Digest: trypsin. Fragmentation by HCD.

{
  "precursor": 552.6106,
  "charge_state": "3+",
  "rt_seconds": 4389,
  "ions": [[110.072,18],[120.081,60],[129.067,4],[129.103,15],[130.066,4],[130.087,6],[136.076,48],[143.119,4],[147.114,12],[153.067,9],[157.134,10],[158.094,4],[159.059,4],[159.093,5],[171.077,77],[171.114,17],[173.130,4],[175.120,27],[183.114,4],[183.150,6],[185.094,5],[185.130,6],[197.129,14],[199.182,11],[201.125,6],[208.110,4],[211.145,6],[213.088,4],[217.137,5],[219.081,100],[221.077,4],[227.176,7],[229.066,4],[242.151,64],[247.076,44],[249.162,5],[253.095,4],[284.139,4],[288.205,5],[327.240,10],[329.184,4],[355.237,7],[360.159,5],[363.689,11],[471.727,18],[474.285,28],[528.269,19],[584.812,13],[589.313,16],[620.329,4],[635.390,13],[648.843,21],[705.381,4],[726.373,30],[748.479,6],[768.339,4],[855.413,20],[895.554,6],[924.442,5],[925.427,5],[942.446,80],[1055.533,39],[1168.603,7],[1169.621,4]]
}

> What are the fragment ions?
110.072 imm H; 129.067 int GA; 143.119 int IG-CO; 157.134 int AL-CO; 158.094 y1-NH3; 159.093 imm W; 171.114 int IG; 173.130 int LS-CO; 175.120 y1; 183.114 int LS-H2O; 185.130 int AL; 199.182 int LL-CO; 201.125 int LS; 219.081 a2; 227.176 int LL; 229.066 b2-H2O; 242.151 int IGA; 247.076 b2; 253.095 int HD; 288.205 y2; 355.237 int IGAL; 360.159 b3; 363.689 y5^2; 471.727 y7^2; 474.285 y3; 528.269 y8^2; 584.812 y9^2; 589.313 y4; 620.329 y10^2; 648.843 y11^2; 705.381 y12^2; 726.373 y5; 855.413 y6; 924.442 y7-H2O; 925.427 y7-NH3; 942.446 y7; 1055.533 y8

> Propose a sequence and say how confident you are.
DMIGALLSEHDWLR
Conf.: 99%

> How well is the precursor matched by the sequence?
The calculated m/z equals 552.6119; accordingly, the error equals -2.3 ppm.